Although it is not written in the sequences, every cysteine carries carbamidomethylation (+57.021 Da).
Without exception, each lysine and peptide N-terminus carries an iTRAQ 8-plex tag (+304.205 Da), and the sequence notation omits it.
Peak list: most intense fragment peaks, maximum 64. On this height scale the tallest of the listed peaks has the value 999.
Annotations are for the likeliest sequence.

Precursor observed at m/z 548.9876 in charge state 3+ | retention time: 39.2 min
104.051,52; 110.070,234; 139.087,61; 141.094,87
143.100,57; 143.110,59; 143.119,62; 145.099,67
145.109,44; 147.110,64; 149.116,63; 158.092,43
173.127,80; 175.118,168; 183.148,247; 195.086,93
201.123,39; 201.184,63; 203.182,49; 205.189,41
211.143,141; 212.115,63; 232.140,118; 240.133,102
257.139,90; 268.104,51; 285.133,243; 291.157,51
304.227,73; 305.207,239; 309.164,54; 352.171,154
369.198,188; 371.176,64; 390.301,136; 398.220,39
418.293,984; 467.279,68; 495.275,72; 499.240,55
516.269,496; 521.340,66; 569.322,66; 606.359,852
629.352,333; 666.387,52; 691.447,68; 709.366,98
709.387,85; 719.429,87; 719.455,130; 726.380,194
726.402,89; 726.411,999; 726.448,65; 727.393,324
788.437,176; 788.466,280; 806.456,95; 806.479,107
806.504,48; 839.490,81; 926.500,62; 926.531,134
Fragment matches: 104.051 imm(M), 110.070 imm(H), 158.092 y1-NH3, 173.127 int IS-CO, 175.118 y1, 183.148 int LP-CO, 195.086 int HG, 201.123 int IS, 211.143 int LP, 232.140 y2, 257.139 int FH-CO, 285.133 int FH, 352.171 y3-NH3, 369.198 y3, 390.301 a1, 398.220 int LFH, 418.293 b1, 495.275 int PLFH, 499.240 y4-NH3, 516.269 y4, 521.340 a2, 606.359 b3, 629.352 y5, 691.447 a4, 709.387 y6-NH3, 719.455 b4, 726.402 y6, 788.466 b5-H2O, 806.479 b5, 839.490 y7, 926.531 y8
Best match: IMGISLPLFHGR [firm, 99%]
Formula: C69[13C]7H125N20[15N]O17S | Precursor mass error: -4.8 ppm | Share of listed intensity explained: 61% | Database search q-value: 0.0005 | Residues whose order the peaks leave open: M2-G3

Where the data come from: The sample is from Felis catus. Experimental condition: time: 7 days post-infection. Digestion protease: trypsin. Acquisition instrument: TripleTOF 5600.